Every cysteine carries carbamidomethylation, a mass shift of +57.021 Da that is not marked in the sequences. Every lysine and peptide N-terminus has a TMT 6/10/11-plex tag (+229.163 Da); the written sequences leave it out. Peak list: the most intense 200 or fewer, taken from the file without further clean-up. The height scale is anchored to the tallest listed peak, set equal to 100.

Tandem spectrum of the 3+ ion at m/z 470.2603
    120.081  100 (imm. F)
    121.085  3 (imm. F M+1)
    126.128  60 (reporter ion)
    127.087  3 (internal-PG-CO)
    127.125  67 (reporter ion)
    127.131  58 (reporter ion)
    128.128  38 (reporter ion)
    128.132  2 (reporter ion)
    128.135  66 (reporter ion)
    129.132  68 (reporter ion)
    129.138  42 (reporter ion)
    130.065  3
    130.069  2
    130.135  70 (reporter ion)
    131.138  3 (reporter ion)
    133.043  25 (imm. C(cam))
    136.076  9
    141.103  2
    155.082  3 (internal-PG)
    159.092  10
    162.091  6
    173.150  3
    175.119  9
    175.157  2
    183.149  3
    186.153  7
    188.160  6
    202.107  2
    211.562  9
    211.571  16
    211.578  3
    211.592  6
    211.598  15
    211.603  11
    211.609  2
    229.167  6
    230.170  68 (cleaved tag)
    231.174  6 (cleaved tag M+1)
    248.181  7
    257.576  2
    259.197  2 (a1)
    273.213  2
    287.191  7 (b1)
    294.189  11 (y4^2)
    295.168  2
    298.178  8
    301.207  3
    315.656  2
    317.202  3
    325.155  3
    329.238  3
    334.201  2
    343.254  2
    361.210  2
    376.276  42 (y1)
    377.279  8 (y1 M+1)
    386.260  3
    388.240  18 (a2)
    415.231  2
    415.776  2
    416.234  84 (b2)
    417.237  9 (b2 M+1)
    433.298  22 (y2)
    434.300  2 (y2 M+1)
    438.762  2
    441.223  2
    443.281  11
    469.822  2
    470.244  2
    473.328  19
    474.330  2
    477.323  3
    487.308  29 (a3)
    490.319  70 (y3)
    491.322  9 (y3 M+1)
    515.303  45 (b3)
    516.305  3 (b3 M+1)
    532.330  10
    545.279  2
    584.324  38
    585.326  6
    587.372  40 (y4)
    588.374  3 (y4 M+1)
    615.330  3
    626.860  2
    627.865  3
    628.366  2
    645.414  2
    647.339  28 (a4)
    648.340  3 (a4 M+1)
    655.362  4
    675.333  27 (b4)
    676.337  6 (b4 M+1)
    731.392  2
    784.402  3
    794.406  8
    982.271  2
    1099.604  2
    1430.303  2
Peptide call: GEVCFPGGK (prob. 99%)
Elemental formula: C57[13C]8H103N13[15N]2O17S
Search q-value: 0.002
Species: Mus musculus
Termini: one end was not made by the enzyme

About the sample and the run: Sample from Mus musculus. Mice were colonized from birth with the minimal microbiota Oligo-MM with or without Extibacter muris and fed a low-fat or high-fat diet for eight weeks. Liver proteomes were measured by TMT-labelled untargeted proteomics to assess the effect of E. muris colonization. The sample: material: liver. Protease: trypsin. The measurements were made on Q Exactive HF.